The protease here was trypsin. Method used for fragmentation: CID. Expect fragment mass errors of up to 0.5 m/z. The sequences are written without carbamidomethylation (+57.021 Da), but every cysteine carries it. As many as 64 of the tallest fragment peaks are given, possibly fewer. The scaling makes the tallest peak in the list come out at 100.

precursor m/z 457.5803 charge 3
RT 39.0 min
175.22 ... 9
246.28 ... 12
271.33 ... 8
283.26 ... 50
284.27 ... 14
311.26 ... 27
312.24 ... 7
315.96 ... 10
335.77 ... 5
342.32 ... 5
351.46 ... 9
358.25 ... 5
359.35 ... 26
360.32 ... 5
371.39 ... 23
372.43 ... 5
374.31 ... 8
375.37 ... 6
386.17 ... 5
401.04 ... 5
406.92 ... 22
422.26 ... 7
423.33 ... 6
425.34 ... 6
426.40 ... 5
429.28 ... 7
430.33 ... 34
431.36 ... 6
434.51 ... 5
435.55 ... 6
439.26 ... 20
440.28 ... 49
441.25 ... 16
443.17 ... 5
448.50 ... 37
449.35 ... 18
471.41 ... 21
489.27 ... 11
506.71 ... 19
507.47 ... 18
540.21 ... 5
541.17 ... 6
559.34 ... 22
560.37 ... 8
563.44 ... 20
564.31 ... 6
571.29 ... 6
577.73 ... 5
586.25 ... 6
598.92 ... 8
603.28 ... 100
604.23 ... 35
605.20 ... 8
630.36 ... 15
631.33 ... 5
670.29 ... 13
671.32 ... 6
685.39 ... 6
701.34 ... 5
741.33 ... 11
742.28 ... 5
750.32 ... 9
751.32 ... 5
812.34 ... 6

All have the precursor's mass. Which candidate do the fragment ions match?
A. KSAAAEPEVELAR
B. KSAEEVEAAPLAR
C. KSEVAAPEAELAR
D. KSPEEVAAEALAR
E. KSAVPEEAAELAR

Candidate D: KSPEEVAAEALAR. Per candidate, the matched b and y ions number 11 for A, 7 for B, 11 for C, 21 for D and 14 for E.

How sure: 99%
Peak identities: 430.33 y4, 359.35 y3, 371.39 b7++, 406.92 b8++, 559.34 y5, 471.41 b9++, 563.44 b11++, 506.71 b10++, 630.36 y6, 670.29 b6, 246.28 y2, 741.33 b7, 315.96 y6++, 175.22 y1, 351.46 y7++, 560.37 y5 iso1, 598.92 b12++, 431.36 y4 iso1, 671.32 b6 iso1, 812.34 b8, 571.29 b5, 335.77 b6++, 631.33 y6 iso1, 360.32 y3 iso1, 701.34 y7, 742.28 b7 iso1